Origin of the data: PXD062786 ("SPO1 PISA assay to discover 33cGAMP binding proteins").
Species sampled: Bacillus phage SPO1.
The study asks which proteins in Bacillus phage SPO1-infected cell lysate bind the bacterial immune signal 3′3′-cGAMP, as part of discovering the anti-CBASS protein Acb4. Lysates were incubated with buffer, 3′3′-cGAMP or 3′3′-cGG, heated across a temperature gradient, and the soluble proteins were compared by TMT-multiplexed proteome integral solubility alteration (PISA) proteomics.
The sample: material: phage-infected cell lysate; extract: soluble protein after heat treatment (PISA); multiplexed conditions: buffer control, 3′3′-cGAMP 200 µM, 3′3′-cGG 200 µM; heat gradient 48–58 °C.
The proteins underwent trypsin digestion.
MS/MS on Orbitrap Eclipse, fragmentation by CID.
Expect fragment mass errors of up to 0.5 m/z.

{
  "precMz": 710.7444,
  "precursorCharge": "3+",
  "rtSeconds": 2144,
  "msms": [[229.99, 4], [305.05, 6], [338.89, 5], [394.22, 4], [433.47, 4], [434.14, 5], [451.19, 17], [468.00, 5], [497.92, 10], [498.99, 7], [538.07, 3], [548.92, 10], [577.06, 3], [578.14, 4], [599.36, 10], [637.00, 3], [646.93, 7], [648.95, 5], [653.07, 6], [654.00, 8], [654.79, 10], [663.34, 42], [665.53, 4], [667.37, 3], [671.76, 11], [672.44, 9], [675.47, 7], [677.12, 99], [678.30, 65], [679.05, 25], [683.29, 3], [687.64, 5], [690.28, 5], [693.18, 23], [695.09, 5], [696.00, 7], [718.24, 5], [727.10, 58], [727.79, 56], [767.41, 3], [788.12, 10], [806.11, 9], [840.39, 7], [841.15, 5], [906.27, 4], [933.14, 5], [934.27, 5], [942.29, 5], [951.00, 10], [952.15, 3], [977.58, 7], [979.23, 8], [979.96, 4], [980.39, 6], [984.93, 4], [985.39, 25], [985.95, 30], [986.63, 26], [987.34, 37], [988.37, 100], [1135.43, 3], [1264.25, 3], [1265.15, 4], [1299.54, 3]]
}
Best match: [TMTpro]-K[TMTpro]EETTQQPEK[TMTpro] 99%
PTMs: a TMTpro tag on the N-terminus, a TMTpro tag on K1 and a TMTpro tag on K10; Error: -1.7 ppm; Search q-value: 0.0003; Observed mass: 2129.211 Da; Order not fixed by the main ion series: K1-T4, P8-E9
Peaks accounted for:
  451.19 y1
  548.92 b4++
  599.36 b5++
  654.79 b6-H2O++ or b6-NH3++
  663.34 b6++
  677.12 y3
  727.10 b7++
  840.39 b9++
  977.58 b3-H2O